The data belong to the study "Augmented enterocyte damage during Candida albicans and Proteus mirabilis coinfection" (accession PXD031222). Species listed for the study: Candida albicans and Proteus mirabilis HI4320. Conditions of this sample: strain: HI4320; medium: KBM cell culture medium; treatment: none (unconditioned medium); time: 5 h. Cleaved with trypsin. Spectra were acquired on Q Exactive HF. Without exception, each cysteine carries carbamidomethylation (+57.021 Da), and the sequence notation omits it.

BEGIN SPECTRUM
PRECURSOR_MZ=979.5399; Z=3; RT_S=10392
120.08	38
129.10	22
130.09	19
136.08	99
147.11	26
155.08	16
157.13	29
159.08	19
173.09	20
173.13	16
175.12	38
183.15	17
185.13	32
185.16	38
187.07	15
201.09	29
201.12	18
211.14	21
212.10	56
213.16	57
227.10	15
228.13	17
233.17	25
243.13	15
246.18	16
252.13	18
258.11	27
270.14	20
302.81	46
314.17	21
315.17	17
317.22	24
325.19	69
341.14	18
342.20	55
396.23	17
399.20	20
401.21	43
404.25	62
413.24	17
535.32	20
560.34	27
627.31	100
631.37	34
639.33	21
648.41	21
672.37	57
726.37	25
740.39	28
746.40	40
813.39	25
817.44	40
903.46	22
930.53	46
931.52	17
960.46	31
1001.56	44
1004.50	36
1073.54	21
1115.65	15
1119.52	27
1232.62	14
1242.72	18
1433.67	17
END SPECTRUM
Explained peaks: 136.08 imm Y; 325.19 int(PNL); 404.25 y4; 672.37 b6; 930.53 y10; 1001.56 y11; 817.44 y9; 746.40 y8; 631.37 y7; 185.13 b2; 157.13 a2; 258.11 int(AEG); 560.34 y6; 147.11 y1; 317.22 y3; 129.10 y1-18; 648.41 int(PNLPII); 535.32 int(PNLPI); 130.09 y1-17; 1242.72 y14; 315.17 int(AGVS); 228.13 int(IGG); 246.18 y2
Best candidate: ALYPNLPIIGGNVATAEGALALADAGVSAVK (prob. 90%)
PTMs: none | Molecular formula: C132H218N34O41 | Calculated mass: 2935.6019 Da | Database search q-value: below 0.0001 | Protein match: Inosine-5'-monophosphate dehydrogenase (guaB, B4EY60) | Protein's organism: Proteus mirabilis | Order taken from the database: A1-L2, Y3-L6, P7-E17, G18-L20, G26-V27
Another precursor seems to contribute: IVELAEALDTYIPEPER (2+), giving 175.12 y1; 213.16 b2; 342.20 b3; 401.21 y3; 627.31 y5; 740.39 y6; 1004.50 y8; 1232.62 y10